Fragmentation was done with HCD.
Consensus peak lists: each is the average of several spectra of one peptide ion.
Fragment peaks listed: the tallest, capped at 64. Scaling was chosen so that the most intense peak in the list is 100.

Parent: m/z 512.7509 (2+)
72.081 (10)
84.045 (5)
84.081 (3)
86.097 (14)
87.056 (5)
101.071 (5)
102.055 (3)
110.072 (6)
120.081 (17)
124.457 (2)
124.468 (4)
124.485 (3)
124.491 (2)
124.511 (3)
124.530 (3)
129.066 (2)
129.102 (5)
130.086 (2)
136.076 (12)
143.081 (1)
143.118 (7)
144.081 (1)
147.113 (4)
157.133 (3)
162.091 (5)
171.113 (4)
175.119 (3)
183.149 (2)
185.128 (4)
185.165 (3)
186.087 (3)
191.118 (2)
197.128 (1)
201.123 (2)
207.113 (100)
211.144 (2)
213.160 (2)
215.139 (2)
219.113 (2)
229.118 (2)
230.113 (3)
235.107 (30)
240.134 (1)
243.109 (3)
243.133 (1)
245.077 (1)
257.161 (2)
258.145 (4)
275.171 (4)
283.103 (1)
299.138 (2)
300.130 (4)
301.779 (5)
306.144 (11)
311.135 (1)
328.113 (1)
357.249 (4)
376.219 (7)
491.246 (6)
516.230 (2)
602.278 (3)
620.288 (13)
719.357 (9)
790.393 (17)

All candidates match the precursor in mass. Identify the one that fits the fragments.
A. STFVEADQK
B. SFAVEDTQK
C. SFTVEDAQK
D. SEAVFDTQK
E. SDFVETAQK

Answer: B
Ion matches (b and y): 2 for A, 9 for B, 4 for C, 4 for D and 2 for E.

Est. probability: 0.99
Fragment assignments:
207.113,a2
235.107,b2
790.393,y7
120.081,imm(F)
620.288,y5
306.144,b3
72.081,imm(V)
719.357,y6
376.219,y3
143.118,internal AV-CO
491.246,y4
101.071,imm(Q)
129.102,y1-H2O
84.045,imm(E-H2O)
147.113,y1
171.113,internal AV
275.171,y2
258.145,y2-NH3
84.081,imm(K-NH3)
102.055,imm(E)
602.278,y5-H2O
230.113,internal TQ
257.161,y2-H2O
191.118,internal FA-CO
219.113,internal FA
229.118,internal VE
130.086,y1-NH3
201.123,internal VE-CO
245.077,internal ED